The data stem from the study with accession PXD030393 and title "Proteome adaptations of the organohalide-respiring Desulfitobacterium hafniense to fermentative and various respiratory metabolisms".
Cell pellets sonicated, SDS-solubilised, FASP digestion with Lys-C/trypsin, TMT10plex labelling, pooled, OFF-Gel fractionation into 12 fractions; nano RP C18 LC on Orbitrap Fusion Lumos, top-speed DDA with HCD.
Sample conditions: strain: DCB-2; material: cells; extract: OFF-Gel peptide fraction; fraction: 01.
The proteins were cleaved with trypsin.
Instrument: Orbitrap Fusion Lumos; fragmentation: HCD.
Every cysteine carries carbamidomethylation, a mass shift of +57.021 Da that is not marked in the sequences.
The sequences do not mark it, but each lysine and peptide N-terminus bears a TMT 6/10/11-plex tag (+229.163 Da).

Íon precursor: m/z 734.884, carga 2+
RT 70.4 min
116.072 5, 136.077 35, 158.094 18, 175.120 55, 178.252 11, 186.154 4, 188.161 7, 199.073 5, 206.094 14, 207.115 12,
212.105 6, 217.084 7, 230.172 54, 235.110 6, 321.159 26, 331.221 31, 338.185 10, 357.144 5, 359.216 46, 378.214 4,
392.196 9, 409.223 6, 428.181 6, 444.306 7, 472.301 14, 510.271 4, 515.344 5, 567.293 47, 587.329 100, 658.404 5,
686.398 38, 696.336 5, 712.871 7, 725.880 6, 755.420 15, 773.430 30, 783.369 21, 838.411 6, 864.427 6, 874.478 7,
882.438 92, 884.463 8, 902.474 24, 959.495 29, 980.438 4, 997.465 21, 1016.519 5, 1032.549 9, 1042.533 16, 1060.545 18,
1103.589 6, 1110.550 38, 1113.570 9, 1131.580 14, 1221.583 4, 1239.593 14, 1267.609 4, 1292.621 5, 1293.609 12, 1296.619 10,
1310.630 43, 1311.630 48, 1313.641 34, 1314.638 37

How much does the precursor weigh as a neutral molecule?
Computed: 1467.753 Da. Method: (m/z − 1.00728) × 2.

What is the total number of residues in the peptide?
Peptide length = 11 residues.

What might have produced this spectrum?
#1 ELDVSEGTAYR, probability 0.99

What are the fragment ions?
136.077 (imm(Y)); 158.094 (y(1)-17); 175.120 (y(1)); 199.073 (SE-18 internal); 207.115 (AY-28 internal); 217.084 (SE internal); 230.172 (tag ion); 235.110 (AY internal); 321.159 (y(2)-17); 331.221 (a(1)); 338.185 (y(2)); 359.216 (b(1)); 392.196 (y(3)-17); 409.223 (y(3)); 444.306 (a(2)); 472.301 (b(2)); 510.271 (y(4)); 567.293 (y(5)); 587.329 (b(3)); 658.404 (a(4)); 686.398 (b(4)); 696.336 (y(6)); 725.880 (prec-18^2); 755.420 (b(5)-18); 773.430 (b(5)); 783.369 (y(7)); 864.427 (y(8)-18); 874.478 (a(6)); 882.438 (y(8)); 884.463 (b(6)-18); 902.474 (b(6)); 959.495 (b(7)); 980.438 (y(9)-17); 997.465 (y(9)); 1032.549 (a(8)); 1042.533 (b(8)-18); 1060.545 (b(8)); 1103.589 (a(9)); 1110.550 (y(10)); 1113.570 (b(9)-18); 1131.580 (b(9))

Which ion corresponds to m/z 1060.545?
m/z 1060.545 is b(8): the first 8 residues (ELDVSEGT), charge 1+.

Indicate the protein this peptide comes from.
Putative signal transduction protein with CBS and DRTGG domains (Dhaf_2409, B8FTK3), residues 30 to 40.

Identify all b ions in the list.
b1, b2, b3, b4, b5, b6, b7, b8 and b9.

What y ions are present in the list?
y1, y2, y3, y4, y5, y6, y7, y8, y9 and y10.